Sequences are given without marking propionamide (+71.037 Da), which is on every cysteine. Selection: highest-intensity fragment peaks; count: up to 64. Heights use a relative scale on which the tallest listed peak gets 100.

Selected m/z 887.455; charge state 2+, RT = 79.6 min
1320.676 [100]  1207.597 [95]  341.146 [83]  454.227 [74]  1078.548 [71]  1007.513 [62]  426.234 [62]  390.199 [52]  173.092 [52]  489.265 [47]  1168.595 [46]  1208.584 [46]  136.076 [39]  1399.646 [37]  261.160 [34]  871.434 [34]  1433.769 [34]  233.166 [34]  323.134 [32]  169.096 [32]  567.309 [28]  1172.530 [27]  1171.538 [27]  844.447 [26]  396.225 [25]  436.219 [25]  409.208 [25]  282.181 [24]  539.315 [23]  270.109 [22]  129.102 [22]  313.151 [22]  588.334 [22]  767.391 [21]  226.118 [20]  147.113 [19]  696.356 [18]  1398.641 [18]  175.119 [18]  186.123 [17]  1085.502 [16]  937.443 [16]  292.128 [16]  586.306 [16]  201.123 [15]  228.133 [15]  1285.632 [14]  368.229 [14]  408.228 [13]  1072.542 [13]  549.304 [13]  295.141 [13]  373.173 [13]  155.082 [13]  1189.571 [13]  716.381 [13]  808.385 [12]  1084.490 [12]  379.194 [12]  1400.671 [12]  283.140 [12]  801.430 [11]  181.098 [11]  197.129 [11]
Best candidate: N(+0.98)GPALLEAYQQVVNEK - 99%
Modified residues: deamidation on N1; Chemical formula: C78H124N20O27; Theoretical neutral mass: 1772.8945 Da; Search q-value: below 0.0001; Source protein: Drebrin-like protein (DBNL, A6H7G2); Location: 8-23; Protein's organism: Bos taurus
Assigned peaks: 1320.676: y11, 1207.597: y10, 341.146: b4, 454.227: b5, 1078.548: y9, 1007.513: y8, 426.234: a5, 390.199: y3, 489.265: y4, 136.076: imm. Y, 1433.769: y12, 323.134: b4-18, 169.096: int PA, 567.309: b6, 844.447: y7, 436.219: b5-18, 282.181: int PAL, 539.315: a6, 270.109: b3, 129.102: y1-18, 313.151: a4, 588.334: y5, 767.391: b8, 226.118: int GPA, 147.113: y1, 696.356: b7, 292.128: int YQ, 228.133: int QV, 1285.632: b12, 549.304: b6-18, 373.173: y3-17, 155.082: int GP, 1189.571: y10-18, 716.381: y6, 801.430: y14^2+

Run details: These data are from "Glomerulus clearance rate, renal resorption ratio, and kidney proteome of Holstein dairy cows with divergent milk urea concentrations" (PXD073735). Sample species: Bos taurus. Recorded for this sample: strain: German Holstein; material: kidney cortex and medulla; medium: total mixed ration, 15% crude protein. The digestion used trypsin. Measurements were performed with Q Exactive HF as the instrument.